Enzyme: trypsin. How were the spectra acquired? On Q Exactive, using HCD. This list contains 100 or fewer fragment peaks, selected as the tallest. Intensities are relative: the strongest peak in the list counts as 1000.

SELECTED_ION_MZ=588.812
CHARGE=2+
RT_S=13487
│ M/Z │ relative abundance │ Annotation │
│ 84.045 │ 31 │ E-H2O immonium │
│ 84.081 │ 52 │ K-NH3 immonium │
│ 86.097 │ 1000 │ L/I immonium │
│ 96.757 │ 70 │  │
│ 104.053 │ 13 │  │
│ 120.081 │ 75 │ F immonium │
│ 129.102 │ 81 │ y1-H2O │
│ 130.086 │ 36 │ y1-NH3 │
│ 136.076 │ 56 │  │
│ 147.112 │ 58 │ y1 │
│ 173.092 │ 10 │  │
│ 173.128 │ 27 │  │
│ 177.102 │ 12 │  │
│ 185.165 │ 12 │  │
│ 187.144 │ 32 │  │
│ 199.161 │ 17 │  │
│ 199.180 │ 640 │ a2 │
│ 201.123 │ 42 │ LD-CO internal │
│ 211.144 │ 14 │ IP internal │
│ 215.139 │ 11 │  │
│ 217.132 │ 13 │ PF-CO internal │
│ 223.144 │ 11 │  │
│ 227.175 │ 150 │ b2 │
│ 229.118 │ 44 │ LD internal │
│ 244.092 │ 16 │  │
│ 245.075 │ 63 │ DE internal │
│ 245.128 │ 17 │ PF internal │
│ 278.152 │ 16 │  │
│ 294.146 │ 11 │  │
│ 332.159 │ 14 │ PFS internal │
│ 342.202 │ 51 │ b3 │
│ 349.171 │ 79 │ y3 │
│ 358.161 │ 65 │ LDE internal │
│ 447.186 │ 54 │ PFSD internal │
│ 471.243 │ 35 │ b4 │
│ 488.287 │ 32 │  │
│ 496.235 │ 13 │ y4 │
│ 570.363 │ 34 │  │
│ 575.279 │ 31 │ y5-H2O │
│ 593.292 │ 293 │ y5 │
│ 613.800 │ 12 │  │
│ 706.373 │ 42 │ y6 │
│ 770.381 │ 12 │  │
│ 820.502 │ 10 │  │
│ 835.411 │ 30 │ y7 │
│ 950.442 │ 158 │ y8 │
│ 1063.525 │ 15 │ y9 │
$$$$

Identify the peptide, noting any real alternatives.
LLDEIPFSDK 99%

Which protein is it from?
Proteasome subunit alpha type (TRIADDRAFT_50866, B3S7Z4, Trichoplax adhaerens), residues 55 to 64.